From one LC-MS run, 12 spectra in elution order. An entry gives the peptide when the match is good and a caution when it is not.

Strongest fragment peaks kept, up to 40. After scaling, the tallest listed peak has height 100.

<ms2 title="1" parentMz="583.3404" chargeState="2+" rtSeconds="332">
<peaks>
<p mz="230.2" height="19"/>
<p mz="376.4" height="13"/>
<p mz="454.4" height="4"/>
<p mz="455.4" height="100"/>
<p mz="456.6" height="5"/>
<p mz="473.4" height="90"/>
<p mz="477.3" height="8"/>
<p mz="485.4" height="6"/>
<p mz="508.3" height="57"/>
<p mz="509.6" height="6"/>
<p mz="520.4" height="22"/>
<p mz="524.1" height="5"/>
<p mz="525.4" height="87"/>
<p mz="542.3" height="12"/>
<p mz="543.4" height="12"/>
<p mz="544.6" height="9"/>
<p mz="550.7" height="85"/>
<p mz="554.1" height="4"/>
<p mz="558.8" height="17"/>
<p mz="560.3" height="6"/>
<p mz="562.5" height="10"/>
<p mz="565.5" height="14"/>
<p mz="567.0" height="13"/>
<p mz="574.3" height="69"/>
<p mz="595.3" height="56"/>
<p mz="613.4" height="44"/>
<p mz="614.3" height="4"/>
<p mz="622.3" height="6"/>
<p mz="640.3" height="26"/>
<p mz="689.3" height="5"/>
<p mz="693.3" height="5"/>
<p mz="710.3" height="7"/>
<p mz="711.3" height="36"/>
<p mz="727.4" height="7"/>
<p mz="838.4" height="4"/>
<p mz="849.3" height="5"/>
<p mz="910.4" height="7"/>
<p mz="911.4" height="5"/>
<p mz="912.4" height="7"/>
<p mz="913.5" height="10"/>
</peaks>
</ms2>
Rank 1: (+229.16)-RSAGSFRR (prob. 35%)
Peak assignments:
m/z 565.5: y4
m/z 622.3: y5
m/z 693.3: y6
m/z 473.4: b2
m/z 455.4: b2-H2O
m/z 574.3: prec-H2O(2+)

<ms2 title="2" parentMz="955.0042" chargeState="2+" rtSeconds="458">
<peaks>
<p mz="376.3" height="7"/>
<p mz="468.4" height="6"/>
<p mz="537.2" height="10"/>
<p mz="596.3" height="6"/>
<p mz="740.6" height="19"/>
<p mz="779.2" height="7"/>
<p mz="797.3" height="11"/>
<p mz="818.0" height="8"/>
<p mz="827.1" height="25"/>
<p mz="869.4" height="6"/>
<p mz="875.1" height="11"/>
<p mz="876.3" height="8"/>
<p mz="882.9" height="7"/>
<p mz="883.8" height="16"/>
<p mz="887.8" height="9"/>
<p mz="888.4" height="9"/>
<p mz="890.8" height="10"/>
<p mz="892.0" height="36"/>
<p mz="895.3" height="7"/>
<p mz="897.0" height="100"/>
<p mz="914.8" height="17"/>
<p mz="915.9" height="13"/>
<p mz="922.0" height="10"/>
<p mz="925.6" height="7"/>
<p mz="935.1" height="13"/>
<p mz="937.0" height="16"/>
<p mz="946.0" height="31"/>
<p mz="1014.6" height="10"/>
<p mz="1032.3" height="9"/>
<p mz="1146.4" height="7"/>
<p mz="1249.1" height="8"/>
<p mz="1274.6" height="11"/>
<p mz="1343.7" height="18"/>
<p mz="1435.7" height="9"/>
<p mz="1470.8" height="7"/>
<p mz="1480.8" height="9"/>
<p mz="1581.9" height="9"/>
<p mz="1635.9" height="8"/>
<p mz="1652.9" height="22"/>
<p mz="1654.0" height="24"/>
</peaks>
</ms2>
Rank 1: not identified

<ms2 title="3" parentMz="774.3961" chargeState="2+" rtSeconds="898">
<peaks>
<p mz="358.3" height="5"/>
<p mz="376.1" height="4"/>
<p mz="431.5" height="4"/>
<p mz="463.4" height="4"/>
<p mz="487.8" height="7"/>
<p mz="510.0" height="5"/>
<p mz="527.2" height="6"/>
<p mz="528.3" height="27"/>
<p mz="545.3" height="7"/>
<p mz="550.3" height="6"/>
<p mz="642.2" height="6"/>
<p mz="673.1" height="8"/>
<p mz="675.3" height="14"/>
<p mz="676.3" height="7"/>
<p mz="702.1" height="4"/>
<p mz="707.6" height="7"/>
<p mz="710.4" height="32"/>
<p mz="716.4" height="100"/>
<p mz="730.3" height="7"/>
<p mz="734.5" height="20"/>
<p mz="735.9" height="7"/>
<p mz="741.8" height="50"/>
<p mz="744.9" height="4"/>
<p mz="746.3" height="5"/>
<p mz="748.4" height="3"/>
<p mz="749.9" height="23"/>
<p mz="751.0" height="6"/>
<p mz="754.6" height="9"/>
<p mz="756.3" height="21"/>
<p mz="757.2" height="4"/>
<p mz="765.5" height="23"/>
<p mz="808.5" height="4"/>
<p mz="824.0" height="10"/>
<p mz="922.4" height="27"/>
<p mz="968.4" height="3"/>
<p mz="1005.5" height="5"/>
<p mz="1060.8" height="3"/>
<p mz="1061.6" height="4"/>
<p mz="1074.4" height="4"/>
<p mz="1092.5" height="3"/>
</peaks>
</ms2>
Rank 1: (+229.16)-QST(+79.97)FPQSSK(+229.16) (prob. 60%) / (+229.16)-QS(+79.97)TFPQSSK(+229.16) (prob. 30%)
These differ only in where the modification sits.
Protein match: Adenomatous polyposis coli protein (APC, P25054)
Protein positions: 1930-1938
Peak assignments, assuming the first:
m/z 376.1: y1
m/z 463.4: y2
m/z 550.3: y3
m/z 922.4: y6
m/z 1005.5: y7-H3PO4
m/z 1092.5: y8-H3PO4
m/z 528.3: b3-H3PO4
m/z 675.3: b4-H3PO4
m/z 756.3: b4-NH3
m/z 1074.4: b8-H3PO4
m/z 765.5: prec-H2O(2+)
m/z 676.3: b4-H3PO4 M+1
m/z 757.2: b4-NH3 M+1

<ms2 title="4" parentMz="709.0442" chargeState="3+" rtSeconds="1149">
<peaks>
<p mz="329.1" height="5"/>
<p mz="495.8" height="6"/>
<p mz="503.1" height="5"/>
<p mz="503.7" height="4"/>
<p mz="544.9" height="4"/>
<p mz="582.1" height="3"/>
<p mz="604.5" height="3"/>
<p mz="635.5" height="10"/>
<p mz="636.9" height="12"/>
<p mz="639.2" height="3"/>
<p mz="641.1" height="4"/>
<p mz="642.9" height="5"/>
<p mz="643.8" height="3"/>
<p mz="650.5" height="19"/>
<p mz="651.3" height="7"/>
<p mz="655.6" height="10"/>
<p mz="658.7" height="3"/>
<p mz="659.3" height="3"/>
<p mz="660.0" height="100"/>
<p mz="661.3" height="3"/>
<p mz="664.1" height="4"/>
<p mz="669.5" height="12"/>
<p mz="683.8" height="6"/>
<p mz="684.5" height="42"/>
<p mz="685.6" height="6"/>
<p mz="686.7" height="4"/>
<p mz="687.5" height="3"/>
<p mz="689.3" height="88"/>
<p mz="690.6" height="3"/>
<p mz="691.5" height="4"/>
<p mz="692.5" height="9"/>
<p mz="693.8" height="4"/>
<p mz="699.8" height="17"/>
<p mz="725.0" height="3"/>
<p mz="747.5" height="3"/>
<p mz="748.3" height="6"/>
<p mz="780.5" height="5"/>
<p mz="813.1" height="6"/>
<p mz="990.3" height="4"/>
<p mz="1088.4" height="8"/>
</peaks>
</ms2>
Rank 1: (+229.16)-ELAGQSRAEPASS(+79.97)RK(+229.16) (prob. 30%) / (+229.16)-ELAGQSRAEPAS(+79.97)SRK(+229.16) (prob. 25%) / (+229.16)-ELAGQS(+79.97)RAEPASSRK(+229.16) (prob. 10%)
These differ only in where the modification sits.
Peak assignments, assuming the first:
m/z 655.6: y9(2+)
m/z 699.8: y10(2+)
m/z 650.5: y10-H3PO4(2+)
m/z 748.3: b13-H3PO4(2+)

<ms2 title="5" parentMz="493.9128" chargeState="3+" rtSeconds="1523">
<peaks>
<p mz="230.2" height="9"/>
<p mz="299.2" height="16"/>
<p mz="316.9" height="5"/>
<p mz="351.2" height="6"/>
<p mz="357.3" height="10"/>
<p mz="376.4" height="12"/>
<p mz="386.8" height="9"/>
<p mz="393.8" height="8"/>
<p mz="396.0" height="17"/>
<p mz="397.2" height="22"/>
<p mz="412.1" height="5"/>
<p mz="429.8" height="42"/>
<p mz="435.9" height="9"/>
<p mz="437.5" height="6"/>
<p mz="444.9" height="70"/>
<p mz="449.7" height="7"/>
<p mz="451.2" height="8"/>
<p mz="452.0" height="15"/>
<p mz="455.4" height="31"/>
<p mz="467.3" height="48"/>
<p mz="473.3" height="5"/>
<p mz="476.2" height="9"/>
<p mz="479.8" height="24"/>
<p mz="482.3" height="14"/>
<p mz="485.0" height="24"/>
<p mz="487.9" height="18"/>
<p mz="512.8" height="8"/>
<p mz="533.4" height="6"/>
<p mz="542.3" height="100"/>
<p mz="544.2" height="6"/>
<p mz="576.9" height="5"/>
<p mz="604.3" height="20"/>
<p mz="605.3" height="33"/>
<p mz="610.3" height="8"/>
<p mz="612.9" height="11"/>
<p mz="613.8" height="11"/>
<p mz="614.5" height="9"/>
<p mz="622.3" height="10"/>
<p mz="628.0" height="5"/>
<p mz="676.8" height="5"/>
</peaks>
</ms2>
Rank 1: no peptide assigned

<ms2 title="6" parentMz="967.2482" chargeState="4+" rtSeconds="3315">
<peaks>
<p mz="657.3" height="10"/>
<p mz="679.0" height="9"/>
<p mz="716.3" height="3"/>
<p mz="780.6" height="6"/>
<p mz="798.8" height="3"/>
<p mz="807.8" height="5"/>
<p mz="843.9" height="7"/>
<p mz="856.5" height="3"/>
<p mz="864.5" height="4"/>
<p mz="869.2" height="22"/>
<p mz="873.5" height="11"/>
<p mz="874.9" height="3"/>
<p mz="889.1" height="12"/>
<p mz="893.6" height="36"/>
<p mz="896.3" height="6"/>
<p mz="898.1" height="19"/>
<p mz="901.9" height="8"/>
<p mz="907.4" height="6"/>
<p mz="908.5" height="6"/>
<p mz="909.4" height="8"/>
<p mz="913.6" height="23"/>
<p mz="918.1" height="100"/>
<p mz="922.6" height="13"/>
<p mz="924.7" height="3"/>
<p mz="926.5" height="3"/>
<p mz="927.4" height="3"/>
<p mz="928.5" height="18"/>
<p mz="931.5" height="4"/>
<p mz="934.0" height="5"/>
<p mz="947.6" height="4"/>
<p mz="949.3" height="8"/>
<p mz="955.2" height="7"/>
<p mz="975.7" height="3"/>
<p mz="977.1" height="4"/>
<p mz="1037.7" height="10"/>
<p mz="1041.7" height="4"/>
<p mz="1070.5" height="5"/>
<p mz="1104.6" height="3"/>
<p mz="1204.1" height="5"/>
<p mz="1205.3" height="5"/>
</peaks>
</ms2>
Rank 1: (+229.16)-TLEENK(+229.16)EEEGS(+79.97)EPPK(+229.16)AETQEGEPIAK(+229.16) (prob. 85%)
Mods: a TMT 6/10/11-plex tag on the N-terminus, a TMT 6/10/11-plex tag on K6, phosphorylation on S11, a TMT 6/10/11-plex tag on K15 and a TMT 6/10/11-plex tag on K26
Backbone bonds with an ion: 4 of 25
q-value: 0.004
Protein match: Peptidyl-prolyl cis-trans isomerase E (PPIE, Q9UNP9)
Protein positions: 109-134
Peak assignments:
m/z 657.3: y4
m/z 928.5: y13(2+)
m/z 977.1: y14(2+)
m/z 1041.7: y15(2+)
m/z 1104.6: y17-H3PO4(2+)
m/z 843.9: b11-H3PO4(2+)

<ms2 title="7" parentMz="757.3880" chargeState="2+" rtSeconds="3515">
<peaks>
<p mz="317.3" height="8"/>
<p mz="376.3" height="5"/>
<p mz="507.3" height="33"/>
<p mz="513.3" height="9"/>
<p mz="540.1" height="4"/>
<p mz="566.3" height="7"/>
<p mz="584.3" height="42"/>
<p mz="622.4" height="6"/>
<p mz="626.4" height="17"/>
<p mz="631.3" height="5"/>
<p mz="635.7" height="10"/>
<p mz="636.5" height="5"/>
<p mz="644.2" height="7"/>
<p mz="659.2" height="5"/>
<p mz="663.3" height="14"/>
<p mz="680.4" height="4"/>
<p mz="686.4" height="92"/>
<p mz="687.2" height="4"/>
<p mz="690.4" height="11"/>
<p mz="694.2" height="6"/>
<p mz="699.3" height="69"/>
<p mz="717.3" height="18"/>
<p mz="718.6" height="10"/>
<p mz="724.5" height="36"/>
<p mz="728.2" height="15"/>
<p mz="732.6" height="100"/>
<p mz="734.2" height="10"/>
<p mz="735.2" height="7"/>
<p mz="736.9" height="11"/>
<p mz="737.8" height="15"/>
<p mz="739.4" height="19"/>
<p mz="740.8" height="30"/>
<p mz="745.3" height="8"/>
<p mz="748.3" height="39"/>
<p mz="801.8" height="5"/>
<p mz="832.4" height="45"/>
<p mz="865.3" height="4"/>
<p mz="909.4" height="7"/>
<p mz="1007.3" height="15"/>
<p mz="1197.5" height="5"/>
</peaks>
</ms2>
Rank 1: none found

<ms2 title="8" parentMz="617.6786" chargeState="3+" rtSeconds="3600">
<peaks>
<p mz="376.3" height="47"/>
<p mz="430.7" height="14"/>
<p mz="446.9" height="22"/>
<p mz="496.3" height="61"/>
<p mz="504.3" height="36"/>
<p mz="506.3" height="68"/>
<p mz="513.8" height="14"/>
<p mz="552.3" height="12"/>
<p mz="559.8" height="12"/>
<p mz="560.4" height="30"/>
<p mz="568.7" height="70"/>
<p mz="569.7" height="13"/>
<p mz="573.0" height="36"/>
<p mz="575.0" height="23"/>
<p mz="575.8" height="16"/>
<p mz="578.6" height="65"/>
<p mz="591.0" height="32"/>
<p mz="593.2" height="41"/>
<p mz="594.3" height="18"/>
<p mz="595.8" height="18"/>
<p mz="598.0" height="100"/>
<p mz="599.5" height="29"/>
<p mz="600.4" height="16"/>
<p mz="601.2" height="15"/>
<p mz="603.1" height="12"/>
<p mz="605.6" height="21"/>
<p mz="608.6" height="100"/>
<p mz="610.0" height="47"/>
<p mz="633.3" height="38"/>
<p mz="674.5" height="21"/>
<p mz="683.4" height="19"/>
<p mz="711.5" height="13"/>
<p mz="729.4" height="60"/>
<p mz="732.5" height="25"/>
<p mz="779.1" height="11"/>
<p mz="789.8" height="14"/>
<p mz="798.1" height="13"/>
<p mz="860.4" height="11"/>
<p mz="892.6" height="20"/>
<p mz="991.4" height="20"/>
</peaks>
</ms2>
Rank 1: (+229.16)-EEYQLVQVEQK(+229.16) (prob. 90%)
Mods: a TMT 6/10/11-plex tag on the N-terminus and a TMT 6/10/11-plex tag on K11
Backbone bonds with an ion: 6 of 10
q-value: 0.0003
Protein match: Nucleolar RNA helicase 2 (DDX21, Q9NR30)
Protein positions: 545-555
Peak assignments:
m/z 376.3: y1
m/z 504.3: y2
m/z 633.3: y3
m/z 732.5: y4
m/z 860.4: y5
m/z 430.7: y5(2+)
m/z 892.6: b5
m/z 446.9: b5(2+)
m/z 991.4: b6
m/z 496.3: b6(2+)
m/z 560.4: b7(2+)
m/z 610.0: b8(2+)
m/z 674.5: b9(2+)
m/z 729.4: b10-H2O(2+)

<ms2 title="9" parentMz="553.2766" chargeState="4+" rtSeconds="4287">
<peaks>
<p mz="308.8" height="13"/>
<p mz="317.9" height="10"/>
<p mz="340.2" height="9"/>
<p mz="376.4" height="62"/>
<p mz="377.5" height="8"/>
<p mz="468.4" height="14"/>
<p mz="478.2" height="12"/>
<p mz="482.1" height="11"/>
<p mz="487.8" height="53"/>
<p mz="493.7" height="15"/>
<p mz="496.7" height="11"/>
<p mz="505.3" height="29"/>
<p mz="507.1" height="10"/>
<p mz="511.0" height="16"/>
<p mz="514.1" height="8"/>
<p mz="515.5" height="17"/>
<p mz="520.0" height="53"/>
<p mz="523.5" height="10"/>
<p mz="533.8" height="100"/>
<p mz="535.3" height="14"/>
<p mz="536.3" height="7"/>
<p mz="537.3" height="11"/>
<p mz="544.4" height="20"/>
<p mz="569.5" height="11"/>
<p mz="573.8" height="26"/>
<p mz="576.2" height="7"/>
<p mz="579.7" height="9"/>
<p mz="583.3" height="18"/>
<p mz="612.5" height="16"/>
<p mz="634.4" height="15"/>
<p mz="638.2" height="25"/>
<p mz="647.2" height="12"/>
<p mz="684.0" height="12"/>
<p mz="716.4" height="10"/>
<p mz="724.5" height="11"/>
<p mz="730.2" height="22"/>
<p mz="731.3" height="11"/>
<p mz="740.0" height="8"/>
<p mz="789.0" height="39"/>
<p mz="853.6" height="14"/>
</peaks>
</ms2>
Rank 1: none found

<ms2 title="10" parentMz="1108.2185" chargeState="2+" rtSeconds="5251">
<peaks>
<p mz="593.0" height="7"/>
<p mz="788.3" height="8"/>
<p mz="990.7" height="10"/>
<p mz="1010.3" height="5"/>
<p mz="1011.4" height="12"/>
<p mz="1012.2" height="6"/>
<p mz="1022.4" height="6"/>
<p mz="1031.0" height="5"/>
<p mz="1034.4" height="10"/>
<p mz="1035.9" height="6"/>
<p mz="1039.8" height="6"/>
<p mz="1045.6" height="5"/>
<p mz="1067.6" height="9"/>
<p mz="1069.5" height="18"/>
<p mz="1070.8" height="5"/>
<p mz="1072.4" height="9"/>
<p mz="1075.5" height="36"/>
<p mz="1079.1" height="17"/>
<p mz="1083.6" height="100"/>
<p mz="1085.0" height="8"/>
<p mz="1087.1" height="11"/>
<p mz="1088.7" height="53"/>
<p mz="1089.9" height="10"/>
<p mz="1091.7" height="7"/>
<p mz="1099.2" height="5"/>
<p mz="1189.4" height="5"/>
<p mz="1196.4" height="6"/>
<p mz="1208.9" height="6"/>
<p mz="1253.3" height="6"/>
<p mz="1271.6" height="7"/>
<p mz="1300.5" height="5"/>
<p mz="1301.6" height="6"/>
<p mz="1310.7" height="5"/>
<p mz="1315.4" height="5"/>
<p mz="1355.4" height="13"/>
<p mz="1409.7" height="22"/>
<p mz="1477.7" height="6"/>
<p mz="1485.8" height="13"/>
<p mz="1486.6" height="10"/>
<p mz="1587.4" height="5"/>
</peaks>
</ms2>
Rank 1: unidentified

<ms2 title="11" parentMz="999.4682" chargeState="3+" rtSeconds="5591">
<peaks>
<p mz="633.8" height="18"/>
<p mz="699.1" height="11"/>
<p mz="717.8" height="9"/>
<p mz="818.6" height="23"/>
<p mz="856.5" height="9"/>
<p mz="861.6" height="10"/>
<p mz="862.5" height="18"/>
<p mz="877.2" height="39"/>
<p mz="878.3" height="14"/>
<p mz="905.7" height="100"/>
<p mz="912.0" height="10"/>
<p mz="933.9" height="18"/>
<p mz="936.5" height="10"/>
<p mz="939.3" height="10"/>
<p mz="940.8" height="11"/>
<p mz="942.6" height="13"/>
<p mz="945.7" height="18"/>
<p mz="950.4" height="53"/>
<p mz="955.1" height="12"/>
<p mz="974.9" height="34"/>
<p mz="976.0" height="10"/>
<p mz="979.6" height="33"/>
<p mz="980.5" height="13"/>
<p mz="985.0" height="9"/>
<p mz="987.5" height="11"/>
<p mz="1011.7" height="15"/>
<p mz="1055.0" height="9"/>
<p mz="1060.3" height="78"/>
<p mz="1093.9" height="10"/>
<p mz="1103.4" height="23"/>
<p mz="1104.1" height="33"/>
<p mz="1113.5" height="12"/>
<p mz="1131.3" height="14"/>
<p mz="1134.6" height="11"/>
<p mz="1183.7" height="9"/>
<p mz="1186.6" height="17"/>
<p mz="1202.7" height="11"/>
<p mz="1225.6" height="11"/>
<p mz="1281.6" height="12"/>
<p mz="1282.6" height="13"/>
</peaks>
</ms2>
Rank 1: (+229.16)-FTLC(+57.02)SHGVQAGDLHLSVSEVQS(+79.97)C(+57.02)R (prob. 55%) / (+229.16)-FTLC(+57.02)SHGVQAGDLHLSVS(+79.97)EVQSC(+57.02)R (prob. 15%) / (+229.16)-FTLC(+57.02)SHGVQAGDLHLS(+79.97)VSEVQSC(+57.02)R (prob. 5%)
These differ only in where the modification sits.
Peak assignments, assuming the first:
m/z 1131.3: y9
m/z 1011.7: y18(2+)
m/z 877.2: b14(2+)
m/z 1134.6: b19(2+)
m/z 1113.5: b8-H2O
m/z 1282.6: b22-H3PO4(2+)

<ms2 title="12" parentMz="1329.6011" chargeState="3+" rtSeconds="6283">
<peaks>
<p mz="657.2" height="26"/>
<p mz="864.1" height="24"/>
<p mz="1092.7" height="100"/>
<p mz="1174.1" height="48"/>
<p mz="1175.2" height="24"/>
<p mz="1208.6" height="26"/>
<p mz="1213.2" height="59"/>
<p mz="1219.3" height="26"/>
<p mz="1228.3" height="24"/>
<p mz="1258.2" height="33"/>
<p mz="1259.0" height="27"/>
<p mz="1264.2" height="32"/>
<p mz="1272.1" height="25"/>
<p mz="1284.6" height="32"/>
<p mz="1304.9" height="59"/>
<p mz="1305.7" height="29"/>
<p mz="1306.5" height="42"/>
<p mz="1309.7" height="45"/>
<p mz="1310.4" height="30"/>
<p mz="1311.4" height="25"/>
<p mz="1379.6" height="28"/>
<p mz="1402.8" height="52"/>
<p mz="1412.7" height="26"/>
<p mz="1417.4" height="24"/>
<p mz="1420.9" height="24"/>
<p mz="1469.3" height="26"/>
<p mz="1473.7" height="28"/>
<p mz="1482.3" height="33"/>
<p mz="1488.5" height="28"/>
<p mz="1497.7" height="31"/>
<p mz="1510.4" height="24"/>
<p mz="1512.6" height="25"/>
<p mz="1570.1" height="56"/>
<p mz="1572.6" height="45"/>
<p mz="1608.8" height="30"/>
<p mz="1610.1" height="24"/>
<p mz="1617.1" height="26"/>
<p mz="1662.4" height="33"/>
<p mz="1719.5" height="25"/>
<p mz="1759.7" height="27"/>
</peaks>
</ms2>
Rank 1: unknown

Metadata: Biological source: Homo sapiens. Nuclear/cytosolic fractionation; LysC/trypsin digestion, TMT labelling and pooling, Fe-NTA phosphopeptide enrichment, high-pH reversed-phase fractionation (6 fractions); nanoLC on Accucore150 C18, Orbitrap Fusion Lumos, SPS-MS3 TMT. For digestion, trypsin was used. Instrument: Orbitrap Fusion Lumos, CID. Fragment masses are of low resolution, good to about 0.5 m/z.